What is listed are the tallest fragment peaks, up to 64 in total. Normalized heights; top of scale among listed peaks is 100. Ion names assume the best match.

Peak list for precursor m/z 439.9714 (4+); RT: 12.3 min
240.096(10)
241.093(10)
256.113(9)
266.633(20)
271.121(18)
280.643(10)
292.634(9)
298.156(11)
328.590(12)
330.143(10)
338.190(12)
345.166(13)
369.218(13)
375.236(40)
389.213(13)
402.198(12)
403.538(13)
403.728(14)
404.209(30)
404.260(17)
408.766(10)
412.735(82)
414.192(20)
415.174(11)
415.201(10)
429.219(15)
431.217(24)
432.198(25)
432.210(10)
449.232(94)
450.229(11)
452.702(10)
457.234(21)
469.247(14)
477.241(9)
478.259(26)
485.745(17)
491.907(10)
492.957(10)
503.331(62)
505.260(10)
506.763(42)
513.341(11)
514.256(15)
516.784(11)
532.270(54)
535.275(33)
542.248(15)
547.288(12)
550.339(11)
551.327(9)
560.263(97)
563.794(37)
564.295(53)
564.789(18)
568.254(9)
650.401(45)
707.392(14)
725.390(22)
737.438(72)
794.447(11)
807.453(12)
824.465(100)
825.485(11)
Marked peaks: 375.236 (y3), 503.331 (y4), 650.401 (y5), 737.438 (y6), 369.218 (y6++), 824.465 (y7), 412.735 (y7++), 478.259 (y8++), 506.763 (y9++), 535.275 (y10++), 563.794 (y11++), 345.166 (b3), 432.198 (b4), 560.263 (b5), 403.728 (y7-H2O++), 469.247 (y8-H2O++), 271.121 (b2-NH3), 414.192 (b4-H2O), 415.174 (b4-NH3), 542.248 (b5-H2O), 404.209 (a4), 532.270 (a5), 429.219 (internal RGSQ)
Matches: {"MRGSQAGGGMSSFKTRV": "secure, 99%"}
Mods: none
Formula: C71H121N25O23S2
Precursor error: +3.2 ppm
Matched intensity: 58%
Bond coverage: 12 of 16
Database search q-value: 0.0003
Residues the ladder does not order: M1-G3, T15-V17

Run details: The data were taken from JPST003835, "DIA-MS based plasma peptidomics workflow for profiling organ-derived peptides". The sample under study is from Mus musculus. The sample: material: muscle; extract: endogenous peptide extract. The workflow contained no protease digestion step. Data acquired on timsTOF HT.